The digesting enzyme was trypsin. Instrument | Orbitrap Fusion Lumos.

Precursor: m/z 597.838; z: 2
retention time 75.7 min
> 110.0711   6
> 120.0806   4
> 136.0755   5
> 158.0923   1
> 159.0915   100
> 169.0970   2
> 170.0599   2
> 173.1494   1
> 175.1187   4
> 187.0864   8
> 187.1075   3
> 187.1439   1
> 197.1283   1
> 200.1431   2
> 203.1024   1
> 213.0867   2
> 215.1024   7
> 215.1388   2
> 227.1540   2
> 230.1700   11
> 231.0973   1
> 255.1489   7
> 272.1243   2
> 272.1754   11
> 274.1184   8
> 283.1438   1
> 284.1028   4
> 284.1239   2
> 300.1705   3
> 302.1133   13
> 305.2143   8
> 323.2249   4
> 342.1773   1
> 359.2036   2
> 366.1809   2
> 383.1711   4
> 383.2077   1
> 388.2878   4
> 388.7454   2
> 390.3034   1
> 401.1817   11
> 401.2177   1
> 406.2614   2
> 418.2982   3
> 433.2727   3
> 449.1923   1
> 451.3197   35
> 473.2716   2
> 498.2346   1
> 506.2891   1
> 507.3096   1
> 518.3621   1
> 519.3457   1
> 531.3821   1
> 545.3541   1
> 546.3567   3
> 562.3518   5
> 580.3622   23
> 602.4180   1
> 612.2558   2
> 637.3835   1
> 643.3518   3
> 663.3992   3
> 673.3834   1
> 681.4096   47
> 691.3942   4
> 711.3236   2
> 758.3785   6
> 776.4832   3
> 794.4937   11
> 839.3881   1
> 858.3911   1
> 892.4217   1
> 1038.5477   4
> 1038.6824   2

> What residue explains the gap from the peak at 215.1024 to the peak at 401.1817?
The match is tryptophan (W): gap 186.0793, residue mass 186.0793.

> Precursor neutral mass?
The expression (m/z − 1.00728) × 2 evaluates to 1193.661 Da.

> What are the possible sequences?
VDWLTEK(tmtpro) (95%)

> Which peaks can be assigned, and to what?
159.09 immonium W, 681.41 y3, 451.32 y1, 580.36 y2, 302.11 internal DW, 272.18 internal WL-CO, 794.49 y4, 401.18 b3, 305.21 intact tag, 274.12 internal DW-CO, 215.10 b2, 562.35 y2-H2O, 383.17 b3-H2O, 187.11 a2, 663.40 y3-H2O, 776.48 y4-H2O, 300.17 internal WL, 215.14 internal LT, 213.09 internal TE-H2O, 388.75 y4-H2O 2+, 197.13 internal LT-H2O, 401.22 internal WLT, 383.21 internal WLT-H2O, 203.10 internal TE-CO, 187.14 internal LT-CO, 231.10 internal TE

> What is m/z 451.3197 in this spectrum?
m/z 451.3197 corresponds to y1, i.e. the last residue (K), charge 1+.

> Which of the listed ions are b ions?
b2 and b3.

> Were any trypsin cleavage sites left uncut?
Zero missed sites.

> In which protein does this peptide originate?
Eukaryotic initiation factor 4A-I (Eif4a1, P60843), residues 285 to 291; it is shared, with other genes numbering 4.